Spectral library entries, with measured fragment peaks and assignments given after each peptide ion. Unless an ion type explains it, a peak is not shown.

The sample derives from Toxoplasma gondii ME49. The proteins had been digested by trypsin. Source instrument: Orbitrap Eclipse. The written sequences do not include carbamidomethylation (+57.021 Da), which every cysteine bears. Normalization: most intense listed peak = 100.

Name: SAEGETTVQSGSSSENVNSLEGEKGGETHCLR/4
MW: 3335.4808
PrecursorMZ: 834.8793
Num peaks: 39
131.081 41 a2
159.076 47 b2
175.120 13 y1
187.071 15 EG internal
228.135 13 VQ internal
288.119 23 b3
474.182 15 b5
585.293 98 y4
658.270 15 b7-H2O
686.339 17 y5
686.821 16 y12^2+
687.329 20 y12^2+ M+1
743.365 19 y13^2+
757.332 22 b8-H2O
786.881 25 y14^2+
787.381 34 y14^2+ M+1
843.898 84 y15^2+
844.399 99 y15^2+ M+1
872.408 19 y7
893.443 18 y16^2+
929.430 66 y8
950.452 45 y17^2+
1006.469 20 y18-NH3^2+
1014.978 14 y18^2+
1015.477 32 y18^2+ M+1
1057.517 28 y9
1058.504 36 y19^2+
1093.510 16 y20-NH3^2+
1102.023 13 y20^2+
1145.526 14 y21^2+
1146.025 32 y21^2+ M+1
1174.042 24 y22^2+
1174.533 52 y22^2+ M+1
1209.043 24 y23-NH3^2+
1217.557 40 y23^2+
1218.054 100 y23^2+ M+1
1243.593 41 y11
1372.629 20 y12
1373.633 21 y12 M+1
Est. probability: 99%

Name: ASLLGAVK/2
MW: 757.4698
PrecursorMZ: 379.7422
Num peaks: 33
72.080 23 V immonium
84.080 11 K-NH3 immonium
86.096 100 L/I immonium
129.102 18 y1-H2O
130.086 11 y1-NH3
131.081 24 a2
141.065 8 b2-H2O
143.118 4 LG-CO internal
147.112 31 y1
159.076 19 b2
171.113 11 LG internal
173.128 21 SL-CO internal
183.113 4 SL-H2O internal
199.180 12 LL-CO internal
201.123 9 SL internal
227.175 6 LL internal
228.134 5 GAV internal
228.171 4 y2-H2O
242.150 26 LGA internal
246.181 24 y2
254.150 13 b3-H2O
284.197 11 LLG internal
317.219 9 y3
341.219 8 LGAV internal
355.234 8 LLGA internal
371.228 3 p-NH3^2+
374.240 50 y4
414.271 2 a5
424.257 4 b5-H2O
442.267 4 b5
487.324 46 y5
600.408 20 y6
687.438 19 y7
Est. probability: 99%

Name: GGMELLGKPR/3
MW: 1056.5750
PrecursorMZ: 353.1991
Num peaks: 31
84.044 13 E-H2O immonium
84.081 24 K-NH3 immonium
86.096 79 L/I immonium
87.055 22 a2
102.055 8 E immonium
104.053 43 M immonium
112.087 7 R-NH3 immonium
115.050 15 b2
158.092 8 y1-NH3
161.074 16 GM-CO internal
175.119 26 y1
186.124 16 GK internal
189.069 6 GM internal
215.139 34 EL-CO internal
225.123 4 EL-H2O internal
229.148 4 y4^2+
233.095 14 ME-CO internal
243.134 9 EL internal
255.145 23 y2-NH3
261.090 23 ME internal
272.172 40 y2
285.690 16 y5^2+
342.234 4 y6^2+
397.748 12 y7-H2O^2+
400.267 7 y3
440.261 4 y4-NH3
457.288 100 y4
553.344 5 y5-NH3
570.372 67 y5
683.453 22 y6
812.495 11 y7
Est. probability: 99%

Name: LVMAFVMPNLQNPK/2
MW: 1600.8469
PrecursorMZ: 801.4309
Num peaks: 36
120.080 13 F immonium
129.101 5 y1-H2O
147.112 4 y1
175.089 4 MA-CO internal
185.164 23 a2
203.084 10 MA internal
212.103 4 PN internal
213.159 34 b2
219.113 5 AF internal
219.147 5 FV-CO internal
244.166 6 y2
247.145 3 FV internal
302.152 5 VMA internal
318.182 6 AFV internal
344.200 14 b3
350.153 23 MAF internal
358.208 11 y3
415.237 12 b4
449.221 11 VMAF internal
453.245 8 PNLQ internal
471.246 4 y8^2+
486.264 6 y4
534.308 6 a5
562.305 10 b5
567.288 15 PNLQN internal
599.354 6 y5
661.368 6 b6
713.394 5 y6
793.419 7 y7-NH3
810.446 100 y7
924.455 5 y8-NH3
941.487 65 y8
1040.551 53 y9
1187.622 35 y10
1258.661 24 y11
1389.694 12 y12
Est. probability: 99%

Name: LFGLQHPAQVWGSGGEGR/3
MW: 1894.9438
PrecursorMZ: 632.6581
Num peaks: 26
110.071 30 H immonium
120.080 68 F immonium
141.101 8 PA-CO internal
143.117 16 GL-CO internal
159.091 39 W immonium
169.096 10 PA internal
171.112 19 GL internal
175.119 66 y1
232.140 19 y2
233.165 53 a2
261.159 13 b2
318.183 11 b3
436.227 16 GLQH internal
475.225 12 y5
562.262 19 y6
619.279 100 y7
630.337 14 b11-H2O^2+
669.322 18 y13^2+
805.362 64 y8
818.407 33 y16^2+
891.937 18 y17^2+
904.433 19 y9
992.527 19 b9
1091.595 35 b10
1103.513 13 y11
1200.576 98 y12
Est. probability: 99%